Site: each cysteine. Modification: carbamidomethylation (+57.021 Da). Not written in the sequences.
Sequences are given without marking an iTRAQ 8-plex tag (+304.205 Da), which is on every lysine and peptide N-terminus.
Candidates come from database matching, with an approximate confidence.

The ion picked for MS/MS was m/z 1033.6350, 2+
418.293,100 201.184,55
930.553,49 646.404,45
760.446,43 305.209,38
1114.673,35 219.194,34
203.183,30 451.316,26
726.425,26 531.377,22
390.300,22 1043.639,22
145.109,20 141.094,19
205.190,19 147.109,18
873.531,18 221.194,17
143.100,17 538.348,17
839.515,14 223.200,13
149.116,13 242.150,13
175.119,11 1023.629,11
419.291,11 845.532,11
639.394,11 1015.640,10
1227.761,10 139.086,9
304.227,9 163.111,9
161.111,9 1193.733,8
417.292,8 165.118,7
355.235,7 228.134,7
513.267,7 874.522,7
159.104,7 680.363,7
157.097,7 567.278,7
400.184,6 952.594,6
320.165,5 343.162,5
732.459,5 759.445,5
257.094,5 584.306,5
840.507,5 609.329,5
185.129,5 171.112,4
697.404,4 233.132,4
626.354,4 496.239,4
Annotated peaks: y1 +K (451.316) | y2 +S (538.348) | y3 +T (639.394) | y4 +S (726.425) | y5 +I (839.515) | y6 +I (952.594) | y7 +A (1023.629) | y9 +GI (1193.733) | b1 +I (418.293) | b2 +L (531.377) | b3 +D (646.404) | b4 +N (760.446) | b5 +L (873.531) | b6 +G (930.553) | b7 +I (1043.639) | b8 +A (1114.673) | b9 +I (1227.761) | y12-H2O 2+ (759.445) | a1 (390.300) | a5 (845.532) | a7 (1015.640) | int(LG) (171.112) | int(IA) (185.129) | int(NL) (228.134) | int(GIA) (242.150) | int(LDN) (343.162) | int(LGIA) (355.235) | int(DNLG) (400.184) | cleaved tag (305.209)
First choice: ILDNLGIAIISTSK
Match confidence: 99%
Modified residues: only the fixed ones | Chemical formula: C79[13C]14H164N22[15N]2O27 | Precursor error: -2.6 ppm | Cleavages seen: 13 of 13 | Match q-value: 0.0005 | Protein match: Small ribosomal subunit protein uS8c (rps8, A0T0J2) | Position in protein: 97-110 | Organism: Phaeodactylum tricornutum | Residues whose order the peaks leave open: none

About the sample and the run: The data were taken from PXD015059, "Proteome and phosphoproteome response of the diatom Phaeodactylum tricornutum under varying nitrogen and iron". Origin (species): Phaeodactylum tricornutum. The sample: material: cells. Protease for the digest: trypsin. The measurements were made on LTQ Orbitrap Velos.